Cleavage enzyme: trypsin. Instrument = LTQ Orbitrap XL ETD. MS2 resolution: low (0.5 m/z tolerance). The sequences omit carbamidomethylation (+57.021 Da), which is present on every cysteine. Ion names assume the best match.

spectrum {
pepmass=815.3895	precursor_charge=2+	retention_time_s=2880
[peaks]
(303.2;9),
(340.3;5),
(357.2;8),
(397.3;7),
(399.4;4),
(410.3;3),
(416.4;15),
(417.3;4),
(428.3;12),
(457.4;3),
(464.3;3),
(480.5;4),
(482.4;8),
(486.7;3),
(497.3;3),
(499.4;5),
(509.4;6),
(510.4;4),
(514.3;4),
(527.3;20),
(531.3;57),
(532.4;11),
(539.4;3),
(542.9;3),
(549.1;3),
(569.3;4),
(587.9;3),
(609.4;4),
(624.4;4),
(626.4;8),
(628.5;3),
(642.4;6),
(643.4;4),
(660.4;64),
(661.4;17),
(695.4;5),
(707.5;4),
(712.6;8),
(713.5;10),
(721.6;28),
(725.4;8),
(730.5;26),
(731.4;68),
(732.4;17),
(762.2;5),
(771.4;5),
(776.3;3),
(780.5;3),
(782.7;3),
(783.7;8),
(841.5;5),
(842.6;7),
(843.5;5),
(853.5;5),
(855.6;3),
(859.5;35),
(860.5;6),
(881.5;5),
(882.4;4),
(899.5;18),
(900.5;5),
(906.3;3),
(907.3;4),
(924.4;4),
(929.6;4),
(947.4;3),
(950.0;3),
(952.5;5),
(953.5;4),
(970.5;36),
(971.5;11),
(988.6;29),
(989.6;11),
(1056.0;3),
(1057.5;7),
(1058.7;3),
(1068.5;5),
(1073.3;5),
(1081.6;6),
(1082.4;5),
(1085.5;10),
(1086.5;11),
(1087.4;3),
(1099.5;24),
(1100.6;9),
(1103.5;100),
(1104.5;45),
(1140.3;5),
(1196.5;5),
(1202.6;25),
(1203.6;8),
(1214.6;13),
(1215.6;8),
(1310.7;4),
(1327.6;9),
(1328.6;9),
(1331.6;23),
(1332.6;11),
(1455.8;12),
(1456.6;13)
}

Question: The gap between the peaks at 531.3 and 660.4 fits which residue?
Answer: For a gap of 129.1, the match is glutamate (E), with residue mass 129.0.

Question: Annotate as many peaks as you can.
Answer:
- 303.2: y2
- 416.4: y3
- 531.3: y4
- 660.4: y5
- 731.4: y6
- 859.5: y7
- 988.6: y8
- 1103.5: y9
- 1202.6: y10
- 1331.6: y11
- 730.5: y12^2+
- 428.3: b4
- 527.3: b5
- 771.4: b7
- 899.5: b8
- 970.5: b9
- 1099.5: b10
- 1214.6: b11
- 1327.6: b12
- 1455.8: b13
- 399.4: y3-NH3
- 514.3: y4-NH3
- 713.5: y6-H2O
- 841.5: y7-H2O
- 1085.5: y9-H2O
- 1086.5: y9-NH3
- 721.6: y12-H2O^2+
- 410.3: b4-H2O
- 509.4: b5-H2O
- 624.4: b6-H2O
- 881.5: b8-H2O
- 952.5: b9-H2O
- 1081.6: b10-H2O
- 1196.5: b11-H2O
- 1310.7: b12-NH3
- 499.4: a5
- 417.3: y3 13C
- 532.4: y4 13C
- 661.4: y5 13C
- 732.4: y6 13C
- 860.5: y7 13C
- 900.5: b8 13C
- 989.6: y8 13C
- 1087.4: y9-NH3 13C
- 1100.6: b10 13C
- 1104.5: y9 13C
- 1203.6: y10 13C
- 1215.6: b11 13C
- 1328.6: b12 13C
- 1332.6: y11 13C
- 1456.6: b13 13C

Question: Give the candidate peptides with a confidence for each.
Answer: GLQEVS(+27.99)EQAEDLQR
How sure: 0.90
Could also be: none